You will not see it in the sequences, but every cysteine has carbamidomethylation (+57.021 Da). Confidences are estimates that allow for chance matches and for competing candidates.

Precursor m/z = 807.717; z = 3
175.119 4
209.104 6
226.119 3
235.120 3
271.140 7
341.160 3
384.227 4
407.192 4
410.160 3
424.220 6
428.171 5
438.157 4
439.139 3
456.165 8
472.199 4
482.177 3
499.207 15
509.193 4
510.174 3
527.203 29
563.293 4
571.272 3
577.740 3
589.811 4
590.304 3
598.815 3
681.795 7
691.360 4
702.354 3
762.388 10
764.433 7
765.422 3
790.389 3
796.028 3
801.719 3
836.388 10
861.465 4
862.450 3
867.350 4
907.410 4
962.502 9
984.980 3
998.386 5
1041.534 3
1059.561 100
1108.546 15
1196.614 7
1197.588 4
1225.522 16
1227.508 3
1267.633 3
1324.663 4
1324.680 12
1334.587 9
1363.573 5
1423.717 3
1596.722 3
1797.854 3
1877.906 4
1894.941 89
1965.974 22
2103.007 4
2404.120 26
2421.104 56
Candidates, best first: {"CGTHAPGWMVGAHPTVAQGMVTR": "99%"}
Modifications: only the fixed ones; Molecular formula: C103H161N33O29S3; Explained intensity: 67%; Cleavages seen: 16 of 22; Neutral mass: 2420.129 Da; Order taken from the database: C1-T3, G7-W8, G19-T22
Annotated peaks:
ion	m/z
y1	175.119
y5	563.293
y6	691.360
y7	762.388
y8	861.465
y9	962.502
y10	1059.561
y11	1196.614
y11(2+)	598.815
y12	1267.633
y13	1324.680
y17	1797.854
y18	1894.941
y19	1965.974
y20	2103.007
b4	456.165
b5	527.203
b8	867.350
b9	998.386
b11(2+)	577.740
b12	1225.522
b13(2+)	681.795
y10-H2O	1041.534
y11-H2O(2+)	589.811
y11-NH3(2+)	590.304
y18-NH3	1877.906
b4-H2O	438.157
b5-H2O	509.193
a4	428.171
a5	499.207
parent-H2O(3+)	801.719
HA internal	209.104
APG internal	226.119
HP internal	235.120
PGW internal	341.160
PGWM internal	472.199
PGWMV internal	571.272

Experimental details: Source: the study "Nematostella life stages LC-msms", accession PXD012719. Source species: Nematostella vectensis. Digested with trypsin. Spectrometer: Q Exactive. Fragment m/z values are singly charged equivalents where a charge could be assigned, and as recorded otherwise.